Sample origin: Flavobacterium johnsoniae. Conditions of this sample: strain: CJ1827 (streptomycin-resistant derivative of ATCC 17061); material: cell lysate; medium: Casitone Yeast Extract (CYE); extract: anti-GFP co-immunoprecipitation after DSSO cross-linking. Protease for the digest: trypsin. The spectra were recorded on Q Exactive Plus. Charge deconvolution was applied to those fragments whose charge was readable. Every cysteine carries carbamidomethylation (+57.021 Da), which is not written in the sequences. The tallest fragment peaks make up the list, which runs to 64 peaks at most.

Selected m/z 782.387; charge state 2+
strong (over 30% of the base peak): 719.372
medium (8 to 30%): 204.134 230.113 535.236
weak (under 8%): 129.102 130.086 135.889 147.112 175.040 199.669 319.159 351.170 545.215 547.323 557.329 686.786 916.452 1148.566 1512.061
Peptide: TQVSSHYIISEN(+0.98)GK
Certainty: secure
Modifications: deamidation on N12 | Formula: C67H106N18O25 | Explained intensity: 36% | Cleavages seen: 7 of 13 | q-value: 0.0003 | Source protein: N-acetylmuramoyl-L-alanine amidase (SAMN05444388_102522, A0A1M5JGJ9) | Residues: 124-137 | Organism: Flavobacterium johnsoniae | Measured neutral mass: 1562.759 Da | Stretches of unproven order: T1-Q2, V3-S4, S5-I8, S10-E11
Explained peaks:
y1-H2O: 129.10
y1-NH3: 130.09
y1: 147.11
y2: 204.13
b2: 230.11
y3: 319.16
y5: 535.24
b8: 916.45
y10: 1148.57